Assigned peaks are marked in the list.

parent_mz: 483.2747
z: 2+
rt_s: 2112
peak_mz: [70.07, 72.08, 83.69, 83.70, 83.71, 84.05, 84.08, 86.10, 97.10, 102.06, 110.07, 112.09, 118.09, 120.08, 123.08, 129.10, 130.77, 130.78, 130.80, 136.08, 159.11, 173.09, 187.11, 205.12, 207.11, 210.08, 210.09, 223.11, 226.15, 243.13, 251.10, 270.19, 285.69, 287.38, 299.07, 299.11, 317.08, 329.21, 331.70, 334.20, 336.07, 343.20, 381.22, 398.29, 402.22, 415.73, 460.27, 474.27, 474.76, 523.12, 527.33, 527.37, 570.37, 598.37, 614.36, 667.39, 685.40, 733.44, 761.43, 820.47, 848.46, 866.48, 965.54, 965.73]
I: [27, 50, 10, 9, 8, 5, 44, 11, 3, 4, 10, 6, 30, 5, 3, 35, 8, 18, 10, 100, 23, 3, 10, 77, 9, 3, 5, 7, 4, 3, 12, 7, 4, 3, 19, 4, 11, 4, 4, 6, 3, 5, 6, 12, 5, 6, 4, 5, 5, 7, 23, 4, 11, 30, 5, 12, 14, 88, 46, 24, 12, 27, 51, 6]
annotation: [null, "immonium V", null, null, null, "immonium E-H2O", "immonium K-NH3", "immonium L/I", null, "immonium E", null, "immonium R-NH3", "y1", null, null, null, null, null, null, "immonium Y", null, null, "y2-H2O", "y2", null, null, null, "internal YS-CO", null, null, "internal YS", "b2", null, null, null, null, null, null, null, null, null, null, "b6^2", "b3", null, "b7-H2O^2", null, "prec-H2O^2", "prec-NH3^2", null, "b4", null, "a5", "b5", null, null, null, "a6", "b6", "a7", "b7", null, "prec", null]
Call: RLKEAYSV (almost certain, 99%)
Modified residues: none
Formula: C43H72N12O13
Error: +0.7 ppm
Share of listed intensity explained: 67%
Backbone bonds with an ion: 6 of 7
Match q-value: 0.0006
Order not fixed by the main ion series: R1-L2

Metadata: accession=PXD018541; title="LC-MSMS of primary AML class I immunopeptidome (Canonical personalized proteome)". The sample was prepared from Homo sapiens. Recorded for this sample: material: leukemic blasts; clinical group: acute myeloid leukemia; extract: MHC class I peptides. Protease treatment was omitted before the peptides were measured. The mass spectrometer was Q Exactive HF.